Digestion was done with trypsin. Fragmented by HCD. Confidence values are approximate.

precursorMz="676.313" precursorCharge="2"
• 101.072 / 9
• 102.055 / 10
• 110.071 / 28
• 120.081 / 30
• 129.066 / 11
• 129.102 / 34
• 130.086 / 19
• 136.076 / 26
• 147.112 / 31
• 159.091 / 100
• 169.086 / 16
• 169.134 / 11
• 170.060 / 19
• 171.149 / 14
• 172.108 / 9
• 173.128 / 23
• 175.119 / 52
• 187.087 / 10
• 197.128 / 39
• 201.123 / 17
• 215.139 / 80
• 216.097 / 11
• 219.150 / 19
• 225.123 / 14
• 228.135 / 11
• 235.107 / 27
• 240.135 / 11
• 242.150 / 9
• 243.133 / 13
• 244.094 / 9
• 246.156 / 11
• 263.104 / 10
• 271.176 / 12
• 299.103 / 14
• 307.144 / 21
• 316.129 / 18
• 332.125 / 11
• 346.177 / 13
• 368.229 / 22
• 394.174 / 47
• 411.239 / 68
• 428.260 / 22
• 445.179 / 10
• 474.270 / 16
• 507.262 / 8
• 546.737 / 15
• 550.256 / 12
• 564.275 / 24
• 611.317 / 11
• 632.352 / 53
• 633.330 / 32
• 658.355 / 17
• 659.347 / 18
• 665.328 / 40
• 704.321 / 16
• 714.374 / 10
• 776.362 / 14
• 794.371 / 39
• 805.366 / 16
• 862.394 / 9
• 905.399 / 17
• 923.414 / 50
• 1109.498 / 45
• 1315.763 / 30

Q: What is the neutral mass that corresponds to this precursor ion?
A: 1350.611 Da, which is the difference m/z − 1.00728 multiplied by 2.

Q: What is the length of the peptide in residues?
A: 11 residues long.

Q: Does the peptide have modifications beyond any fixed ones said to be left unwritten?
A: Yep: carbamidomethylation on C10.

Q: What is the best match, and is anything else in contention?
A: EIWEETGISC[Carbamidomethyl]K (99%)

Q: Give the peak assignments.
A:
  147.11 y1 +K
  307.14 y2 +C[Carbamidomethyl]
  394.17 y3 +S
  507.26 y4 +I
  564.28 y5 +G
  665.33 y6 +T
  794.37 y7 +E
  923.41 y8 +E
  1109.50 y9 +W
  243.13 b2 +EI
  129.10 y1-18
  130.09 y1-17
  776.36 y7-18
  905.40 y8-18
  546.74 y9-17^2+
  225.12 b2-18
  102.06 a1
  215.14 a2
  159.09 imm. W

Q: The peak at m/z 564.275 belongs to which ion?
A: Ion y5 is the peak at m/z 564.275: the last 5 residues (GISCK), charge 1+.

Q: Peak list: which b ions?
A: b2.

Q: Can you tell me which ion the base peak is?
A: m/z 159.091 is assigned as imm. W, that is, the immonium ion of tryptophan.

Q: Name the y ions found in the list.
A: y1, y2, y3, y4, y5, y6, y7, y8 and y9.